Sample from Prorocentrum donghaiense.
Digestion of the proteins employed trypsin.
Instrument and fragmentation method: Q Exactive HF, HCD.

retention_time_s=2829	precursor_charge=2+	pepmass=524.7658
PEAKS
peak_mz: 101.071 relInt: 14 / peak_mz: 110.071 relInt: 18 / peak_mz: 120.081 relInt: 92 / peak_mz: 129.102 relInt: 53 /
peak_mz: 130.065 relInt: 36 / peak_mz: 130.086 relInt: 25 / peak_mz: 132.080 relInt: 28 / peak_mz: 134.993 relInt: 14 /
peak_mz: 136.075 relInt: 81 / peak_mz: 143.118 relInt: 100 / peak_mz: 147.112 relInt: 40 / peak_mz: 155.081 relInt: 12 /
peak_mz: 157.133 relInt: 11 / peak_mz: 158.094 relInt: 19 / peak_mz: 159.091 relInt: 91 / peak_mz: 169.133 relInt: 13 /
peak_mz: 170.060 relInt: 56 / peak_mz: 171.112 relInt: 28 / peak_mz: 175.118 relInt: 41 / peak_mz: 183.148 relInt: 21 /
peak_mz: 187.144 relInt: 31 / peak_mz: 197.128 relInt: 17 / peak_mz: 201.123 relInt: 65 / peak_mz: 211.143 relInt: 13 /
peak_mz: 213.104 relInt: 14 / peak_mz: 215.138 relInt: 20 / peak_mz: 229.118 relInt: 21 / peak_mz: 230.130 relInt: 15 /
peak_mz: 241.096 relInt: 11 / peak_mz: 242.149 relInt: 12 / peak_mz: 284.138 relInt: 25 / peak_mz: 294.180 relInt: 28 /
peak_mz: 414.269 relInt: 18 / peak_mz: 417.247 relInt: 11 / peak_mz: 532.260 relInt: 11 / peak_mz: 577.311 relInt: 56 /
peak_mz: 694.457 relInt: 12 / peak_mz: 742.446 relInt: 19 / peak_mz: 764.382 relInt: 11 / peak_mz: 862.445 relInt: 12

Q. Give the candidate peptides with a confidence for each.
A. WADVPWFK (very strong, 98%)

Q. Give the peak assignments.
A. 120.08 -> imm. F, 159.09 -> imm. W, 577.31 -> y4, 129.10 -> y1-H2O, 147.11 -> y1, 294.18 -> y2, 130.09 -> y1-NH3, 230.13 -> a2, 862.45 -> y7

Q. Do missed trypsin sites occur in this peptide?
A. No missed sites.

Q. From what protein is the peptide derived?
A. Uncharacterized protein (PCOR1329_LOCUS34230, A0ABN9T029, Prorocentrum cordatum), residues 334 to 341.

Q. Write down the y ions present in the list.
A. y1, y2, y4 and y7.

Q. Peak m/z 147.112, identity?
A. The ion observed at m/z 147.112 is y1. It represents the last residue (K), charge 1+.